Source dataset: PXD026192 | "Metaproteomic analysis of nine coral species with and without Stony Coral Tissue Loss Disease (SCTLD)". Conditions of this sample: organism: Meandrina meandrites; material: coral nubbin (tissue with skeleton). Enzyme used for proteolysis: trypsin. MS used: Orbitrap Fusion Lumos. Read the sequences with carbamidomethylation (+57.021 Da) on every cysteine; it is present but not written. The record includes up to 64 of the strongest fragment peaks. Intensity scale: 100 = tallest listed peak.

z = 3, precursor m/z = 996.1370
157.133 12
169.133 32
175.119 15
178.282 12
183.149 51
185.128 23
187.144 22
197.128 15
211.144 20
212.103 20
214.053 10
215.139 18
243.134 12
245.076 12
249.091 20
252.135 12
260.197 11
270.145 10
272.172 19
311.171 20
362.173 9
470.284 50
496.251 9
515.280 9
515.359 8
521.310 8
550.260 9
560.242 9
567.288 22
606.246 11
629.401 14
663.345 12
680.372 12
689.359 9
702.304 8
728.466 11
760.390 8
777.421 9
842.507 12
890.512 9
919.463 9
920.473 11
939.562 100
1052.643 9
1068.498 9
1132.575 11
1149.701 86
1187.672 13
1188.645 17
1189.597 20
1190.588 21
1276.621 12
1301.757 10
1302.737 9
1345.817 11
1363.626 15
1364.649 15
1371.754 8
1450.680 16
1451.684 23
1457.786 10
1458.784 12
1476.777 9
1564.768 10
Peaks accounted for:
- 260.197: y_2 +LK
- 187.144: y_3++ +I
- 515.359: y_5 +AA
- 629.401: y_6 +N
- 728.466: y_7 +V
- 842.507: y_8 +N
- 939.562: y_9 +P
- 470.284: y_9++
- 1052.643: y_10 +L
- 1149.701: y_11 +P
- 1345.817: y_13 +PV
- 249.091: b_2 +TM[+15.9949]
- 362.173: b_3 +L
- 606.246: b_5 +ED
- 311.171: internal PNV
- 496.251: internal PNVNA
- 521.310: internal PLPNV
- 567.288: internal PNVNAA
Plausible peptides: {"TM[+15.9949]LEDLGM[+15.9949]DEDDDEPVPLPNVNAAILK": "99%"}
PTMs: oxidation on M2 and oxidation on M8; Mass error: +1.9 ppm; Matched intensity: 40%; Bonds covered: 13 of 26; Order not fixed by the main ion series: T1-M2, E4-D5, L6-E14, P15-V16, L26-K27